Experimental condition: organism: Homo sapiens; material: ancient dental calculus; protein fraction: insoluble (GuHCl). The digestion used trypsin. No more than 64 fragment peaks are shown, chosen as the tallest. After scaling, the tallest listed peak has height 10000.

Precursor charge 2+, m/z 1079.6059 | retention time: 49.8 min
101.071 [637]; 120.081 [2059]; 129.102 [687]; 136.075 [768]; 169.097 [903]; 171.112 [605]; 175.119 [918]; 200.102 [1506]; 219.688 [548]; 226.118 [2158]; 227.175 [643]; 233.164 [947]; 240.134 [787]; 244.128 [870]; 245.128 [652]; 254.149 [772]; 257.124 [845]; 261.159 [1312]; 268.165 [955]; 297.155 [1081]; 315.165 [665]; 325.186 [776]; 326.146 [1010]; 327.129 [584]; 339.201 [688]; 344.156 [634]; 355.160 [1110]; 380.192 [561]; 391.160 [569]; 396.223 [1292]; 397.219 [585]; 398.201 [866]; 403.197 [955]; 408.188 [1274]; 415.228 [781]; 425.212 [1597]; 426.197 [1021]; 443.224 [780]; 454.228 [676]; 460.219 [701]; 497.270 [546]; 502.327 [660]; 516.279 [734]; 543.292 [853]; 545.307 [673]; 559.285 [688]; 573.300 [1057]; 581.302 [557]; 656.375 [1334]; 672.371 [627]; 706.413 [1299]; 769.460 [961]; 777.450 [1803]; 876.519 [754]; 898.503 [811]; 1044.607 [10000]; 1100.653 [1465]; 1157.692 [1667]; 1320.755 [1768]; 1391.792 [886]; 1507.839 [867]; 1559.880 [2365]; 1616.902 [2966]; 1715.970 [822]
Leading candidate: AQGSVVGPAAYIPAVAGFLLEK [very likely]
Modifications: none | Elemental formula: C101H160N24O28 | Precursor error: +6.4 ppm | Intensity explained: 75% | Precursor neutral mass: 2157.197 Da | Residues the ladder does not order: A1-Q2, P8-A9, P13-A14, G17-F18, L19-K22
Fragment assignments: imm(Q) (101.071), imm(F) (120.081), y(1)-18 (129.102), imm(Y) (136.075), internal PA (169.097), internal AV (171.112), b(2) (200.102), internal GPA (226.118), internal LL (227.175), internal FL-28 (233.164), internal PAA (240.134), internal GSV (244.128), internal VGP (254.149), b(3) (257.124), internal FL (261.159), internal PAV (268.165), internal GPAA (297.155), internal VGPA (325.186), b(4)-18 (326.146), b(4)-17 (327.129), internal PAVA (339.201), b(4) (344.156), internal PAVAG (396.223), internal PAAY (403.197), a(5) (415.228), b(5)-18 (425.212), b(5)-17 (426.197), b(5) (443.224), y(4) (502.327), internal PAAYI (516.279), internal PAVAGF (543.292), b(7)-18 (581.302), y(6) (706.413), y(7) (777.450), y(8) (876.519), y(10) (1044.607), y(11) (1157.692), y(12) (1320.755), y(13) (1391.792), y(15) (1559.880), y(16) (1616.902), y(17) (1715.970)